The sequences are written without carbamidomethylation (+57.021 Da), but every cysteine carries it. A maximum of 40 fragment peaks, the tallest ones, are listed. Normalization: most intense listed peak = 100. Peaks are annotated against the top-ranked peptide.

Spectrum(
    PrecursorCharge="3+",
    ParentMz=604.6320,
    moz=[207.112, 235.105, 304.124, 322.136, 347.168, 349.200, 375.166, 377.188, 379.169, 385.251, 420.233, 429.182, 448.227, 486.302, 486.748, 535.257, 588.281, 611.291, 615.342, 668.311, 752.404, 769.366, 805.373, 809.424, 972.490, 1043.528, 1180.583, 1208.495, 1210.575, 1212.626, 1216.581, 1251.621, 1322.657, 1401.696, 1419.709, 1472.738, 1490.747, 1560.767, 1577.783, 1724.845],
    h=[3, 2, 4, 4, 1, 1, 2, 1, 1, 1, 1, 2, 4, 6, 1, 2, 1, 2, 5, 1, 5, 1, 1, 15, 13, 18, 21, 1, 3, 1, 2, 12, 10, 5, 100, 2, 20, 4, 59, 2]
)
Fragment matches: a2 = 207.112, b2 = 235.105, b3 = 322.136, b4-H2O = 375.166, y3 = 385.251, int. PAAHA = 448.227, y4 = 486.302, y8 2+ = 486.748, int. PAAHAY = 611.291, y5 = 615.342, y6 = 752.404, b8 = 769.366, y7 = 809.424, y8 = 972.490, y9 = 1043.528, y10 = 1180.583, y11 = 1251.621, y12 = 1322.657, y13-H2O = 1401.696, y13 = 1419.709, y14-H2O = 1472.738, y14 = 1490.747, y15 = 1577.783, y16 = 1724.845
Matches: {"SFSAPAAHAYGHETPLR": "near certain"}
Modified residues: none
Calculated mass: 1810.8751 Da
Matched intensity: 91%
Source protein: Tensin-1 (Tns1, E9Q0S6)
Location: 1201-1217
Taxon: Mus musculus
Measured neutral mass: 1810.874 Da
Order not fixed by the main ion series: P15-R17

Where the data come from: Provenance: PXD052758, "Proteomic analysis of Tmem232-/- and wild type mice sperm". Organism(s): Mus musculus. The sample: material: sperm from caudal epididymis; time: 8 weeks old; multiplexed genotypes: Tmem232 knockout and wild type. The digestion used trypsin. The peptides were measured on timsTOF Pro. Multiply charged fragments may be listed at their singly charged m/z, since the data were charge-deconvoluted.